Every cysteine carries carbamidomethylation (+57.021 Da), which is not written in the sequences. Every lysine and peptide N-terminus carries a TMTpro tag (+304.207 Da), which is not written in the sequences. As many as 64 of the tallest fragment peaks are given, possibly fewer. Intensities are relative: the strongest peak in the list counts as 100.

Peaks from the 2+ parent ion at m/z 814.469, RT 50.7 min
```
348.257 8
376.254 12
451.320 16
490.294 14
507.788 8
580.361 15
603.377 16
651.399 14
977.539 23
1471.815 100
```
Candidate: ANLCTLAEK, very strong, 99%
Measured neutral mass: 1626.923 Da; Order taken from the database: C4-L6
Assigned peaks: a(1) (348.257), b(1) (376.254), y(1) (451.320), b(2) (490.294), y(2) (580.361), b(3) (603.377), y(3) (651.399), b(6) (977.539)

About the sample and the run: Taxon: Homo sapiens. Sample conditions: run type: fraction series; extract: whole proteome (no phospho-enrichment); tmt channels: vehicle (DMSO) or ALK inhibitor (AL1), monoculture or coculture with fibroblasts, 4 replicates each; fraction: 17. The proteins had been digested by trypsin. The data come from Q Exactive.